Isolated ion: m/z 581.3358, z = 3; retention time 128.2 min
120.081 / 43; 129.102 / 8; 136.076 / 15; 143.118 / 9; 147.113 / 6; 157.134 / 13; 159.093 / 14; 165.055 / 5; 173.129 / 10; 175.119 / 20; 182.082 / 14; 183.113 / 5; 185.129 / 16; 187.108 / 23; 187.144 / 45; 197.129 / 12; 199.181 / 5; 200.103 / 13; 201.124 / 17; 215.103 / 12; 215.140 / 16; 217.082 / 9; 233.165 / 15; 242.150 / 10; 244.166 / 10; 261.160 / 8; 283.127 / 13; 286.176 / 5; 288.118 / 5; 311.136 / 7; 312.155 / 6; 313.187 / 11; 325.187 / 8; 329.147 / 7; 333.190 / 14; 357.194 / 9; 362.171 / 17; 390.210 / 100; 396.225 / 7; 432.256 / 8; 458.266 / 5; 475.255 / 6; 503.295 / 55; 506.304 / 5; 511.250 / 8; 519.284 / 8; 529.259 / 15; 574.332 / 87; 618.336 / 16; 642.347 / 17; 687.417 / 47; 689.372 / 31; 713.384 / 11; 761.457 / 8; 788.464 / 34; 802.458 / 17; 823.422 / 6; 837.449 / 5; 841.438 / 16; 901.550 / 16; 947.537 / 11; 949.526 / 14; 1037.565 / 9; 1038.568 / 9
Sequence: LSEAQLAQLTLALGSAR - 99%
Molecular formula: C75H132N22O25; Theoretical neutral mass: 1740.9734 Da; Intensity explained: 64%; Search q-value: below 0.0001; Protein: Sphingomyelin phosphodiesterase 4 (Smpd4, Q6ZPR5); Position in protein: 628-644; Observed mass: 1740.986 Da
Fragment ions: 390.210 = y4 | 574.332 = y6 | 503.295 = y5 | 687.417 = y7 | 187.144 = int. LT-CO | 788.464 = y8 | 175.119 = y1 | 642.347 = b6 | 201.124 = b2 | 901.550 = y9 | 215.140 = int. LT | 841.438 = b8 | 185.129 = int. LA | 529.259 = b5 | 333.190 = y3 | 200.103 = int. AQ | 157.134 = int. LA-CO | 197.129 = int. LT-H2O | 713.384 = b7 | 313.187 = int. AQL | 242.150 = int. QL | 173.129 = a2 | 217.082 = int. SE | 1038.568 = b10-H2O isotope | 1037.565 = b10-H2O | 511.250 = b5-H2O | 329.147 = int. EAQ | 311.136 = int. EAQ-H2O | 312.155 = b3-H2O | 183.113 = b2-H2O | 286.176 = int. TLA | 288.118 = int. SEA | 506.304 = y10-H2O 2+

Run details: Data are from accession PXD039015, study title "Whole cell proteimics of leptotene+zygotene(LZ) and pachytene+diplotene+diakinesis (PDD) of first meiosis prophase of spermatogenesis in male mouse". The sample was obtained from Mus musculus. The protease here was trypsin. For these measurements the instrument was Q Exactive Plus and fragmentation was done by HCD.